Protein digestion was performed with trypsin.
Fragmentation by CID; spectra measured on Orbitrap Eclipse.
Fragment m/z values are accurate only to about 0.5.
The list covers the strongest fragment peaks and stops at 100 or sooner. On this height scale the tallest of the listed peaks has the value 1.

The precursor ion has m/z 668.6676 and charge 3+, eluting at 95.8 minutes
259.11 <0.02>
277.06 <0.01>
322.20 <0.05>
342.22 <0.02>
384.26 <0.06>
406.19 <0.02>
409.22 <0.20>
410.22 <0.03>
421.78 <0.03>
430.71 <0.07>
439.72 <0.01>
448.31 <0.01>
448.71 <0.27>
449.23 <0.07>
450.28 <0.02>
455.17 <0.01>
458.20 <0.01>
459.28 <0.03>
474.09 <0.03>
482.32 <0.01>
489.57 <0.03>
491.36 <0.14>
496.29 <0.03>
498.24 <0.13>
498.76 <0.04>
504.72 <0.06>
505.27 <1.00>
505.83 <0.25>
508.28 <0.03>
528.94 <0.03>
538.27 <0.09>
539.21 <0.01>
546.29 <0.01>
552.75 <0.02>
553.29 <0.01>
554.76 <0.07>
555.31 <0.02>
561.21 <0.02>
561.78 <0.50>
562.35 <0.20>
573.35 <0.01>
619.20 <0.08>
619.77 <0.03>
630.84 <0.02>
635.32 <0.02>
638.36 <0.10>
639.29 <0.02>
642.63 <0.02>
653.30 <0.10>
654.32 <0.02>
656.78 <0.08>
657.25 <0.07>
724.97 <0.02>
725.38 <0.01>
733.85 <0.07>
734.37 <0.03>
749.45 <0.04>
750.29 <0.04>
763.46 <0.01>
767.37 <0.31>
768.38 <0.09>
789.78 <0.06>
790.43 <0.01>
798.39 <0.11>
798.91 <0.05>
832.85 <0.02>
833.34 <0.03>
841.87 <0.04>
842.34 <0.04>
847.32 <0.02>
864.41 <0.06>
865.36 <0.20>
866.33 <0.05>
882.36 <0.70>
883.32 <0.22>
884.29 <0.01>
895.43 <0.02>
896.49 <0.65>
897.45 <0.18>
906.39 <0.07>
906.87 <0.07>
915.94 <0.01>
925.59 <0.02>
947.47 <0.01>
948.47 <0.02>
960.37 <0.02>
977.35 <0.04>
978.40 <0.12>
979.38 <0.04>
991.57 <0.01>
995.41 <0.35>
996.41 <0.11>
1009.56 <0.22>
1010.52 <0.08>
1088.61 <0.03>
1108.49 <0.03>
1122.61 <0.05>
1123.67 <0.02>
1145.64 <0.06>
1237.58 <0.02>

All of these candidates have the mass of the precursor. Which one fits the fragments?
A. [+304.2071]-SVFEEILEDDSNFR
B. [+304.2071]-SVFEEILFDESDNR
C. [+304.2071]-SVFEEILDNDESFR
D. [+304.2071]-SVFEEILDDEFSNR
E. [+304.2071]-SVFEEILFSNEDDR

C; [+304.2071]-SVFEEILDNDESFR. Matched b and y ions by option: 14 for A, 14 for B, 18 for C, 14 for D and 13 for E.

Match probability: 0.99
Peaks accounted for: 322.20 y2, 409.22 y3, 410.22 y3 13C, 448.71 b5^2, 491.36 b2, 498.24 y8^2, 505.27 b6^2, 538.27 y4, 539.21 y4 13C, 554.76 y9^2, 561.78 b7^2, 638.36 b3, 639.29 b3 13C, 653.30 y5, 654.32 y5 13C, 733.85 b10^2, 767.37 y6, 768.38 y6 13C, 841.87 b12^2, 865.36 y7-NH3, 866.33 y7-NH3 13C, 882.36 y7, 883.32 y7 13C, 896.49 b5, 897.45 b5 13C, 978.40 y8-NH3, 979.38 y8-NH3 13C, 995.41 y8, 996.41 y8 13C, 1009.56 b6, 1010.52 b6 13C, 1108.49 y9, 1122.61 b7, 1123.67 b7 13C